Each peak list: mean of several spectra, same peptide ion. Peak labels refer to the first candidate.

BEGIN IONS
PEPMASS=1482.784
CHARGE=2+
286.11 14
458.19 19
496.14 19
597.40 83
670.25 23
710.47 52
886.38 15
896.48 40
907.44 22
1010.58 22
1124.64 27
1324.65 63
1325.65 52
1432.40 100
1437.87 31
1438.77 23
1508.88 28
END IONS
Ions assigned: y5 (597.40), y6 (710.47), y8 (896.48), y10 (1124.64), y12 (1324.65), y13 (1437.87), y14 (1508.88), y27++ (1432.40), b10-H2O (907.44), y12 isotope (1325.65), y13 isotope (1438.77)
Peptide: TPPSGIGTTLEEC[Carbamidomethyl]LAIAEDIGELPLIVR
Probability: 90%
Monoisotopic mass: 2963.5525 Da
Bond coverage: 8 of 27
Order taken from the database: P2-L14, A17-E18, D19-I20, G21-E22, P24-R28

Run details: This one is from Zea mays. Fragmentation | HCD. Fragments were measured at unit resolution, so match them within 0.5 m/z.